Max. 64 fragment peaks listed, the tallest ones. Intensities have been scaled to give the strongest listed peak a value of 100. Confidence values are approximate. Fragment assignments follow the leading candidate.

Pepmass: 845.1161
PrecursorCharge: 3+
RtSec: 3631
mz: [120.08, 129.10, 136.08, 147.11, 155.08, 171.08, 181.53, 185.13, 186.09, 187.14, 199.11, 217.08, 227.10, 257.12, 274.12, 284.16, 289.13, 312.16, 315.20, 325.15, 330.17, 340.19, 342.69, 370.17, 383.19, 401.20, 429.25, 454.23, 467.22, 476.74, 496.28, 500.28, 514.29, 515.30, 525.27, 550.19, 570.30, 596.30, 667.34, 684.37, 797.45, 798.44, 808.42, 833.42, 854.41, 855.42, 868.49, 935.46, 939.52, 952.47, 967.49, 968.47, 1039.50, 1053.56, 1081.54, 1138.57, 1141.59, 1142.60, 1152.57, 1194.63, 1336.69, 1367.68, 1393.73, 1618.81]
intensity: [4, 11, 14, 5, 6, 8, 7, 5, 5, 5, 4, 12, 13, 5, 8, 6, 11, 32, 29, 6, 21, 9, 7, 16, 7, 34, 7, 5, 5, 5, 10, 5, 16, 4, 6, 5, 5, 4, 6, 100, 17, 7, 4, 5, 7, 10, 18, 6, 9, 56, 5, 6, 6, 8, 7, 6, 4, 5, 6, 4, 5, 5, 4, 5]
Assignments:
147.11: y1 +K
315.20: y3 +PA
429.25: y4 +N
500.28: y5 +A
684.37: y7 +PS
342.69: y7²⁺
797.45: y8 +I
868.49: y9 +A
939.52: y10 +A
1053.56: y11 +N
217.08: b2 +DT
330.17: b3 +I
401.20: b4 +A
514.29: b5 +L
1141.59: b10
1367.68: b12 +PE
833.42: b15²⁺ +LNA
129.10: y1-H2O
667.34: y7-NH3
312.16: b3-H2O
383.19: b4-H2O
496.28: b5-H2O
185.13: internal-IA
186.09: internal-NA
199.11: internal-PE-CO
227.10: internal-PE
257.12: internal-NAA
274.12: internal-LC[Carbamidomethyl]
289.13: internal-C[Carbamidomethyl]K
340.19: internal-PEL
370.17: internal-PSAN
454.23: internal-PELN
467.22: internal-PSANP
525.27: internal-PELNA
1142.60: b10 iso1
Leading candidate: DTIALLC[Carbamidomethyl]KPEPELNAAIPSANPAK
ID confidence: 99%
Other contenders: none close
Modifications: carbamidomethylation on C7 | Elemental formula: C111H185N29O36S | Monoisotopic mass: 2532.3258 Da | Mass error: +0.3 ppm | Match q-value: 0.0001 | Source protein: Programmed cell death 6-interacting protein (Pdcd6ip, Q9WU78) | Protein positions: 518-541 | Observed mass: 2532.326 Da

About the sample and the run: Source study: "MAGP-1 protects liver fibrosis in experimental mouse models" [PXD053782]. The biological source of the sample is Mus musculus. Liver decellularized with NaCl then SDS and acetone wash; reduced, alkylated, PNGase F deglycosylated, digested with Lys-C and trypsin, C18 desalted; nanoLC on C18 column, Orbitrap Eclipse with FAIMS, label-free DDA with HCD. Sample details: material: liver extracellular matrix scaffold; genotype: wild type (Mfap2+/+ littermate); treatment: carbon tetrachloride (CCl4) injection; time: 8 weeks of CCl4; extract: decellularized insoluble matrix, in-solution digest. Proteins were subjected to digestion with trypsin. The fragmentation method was HCD.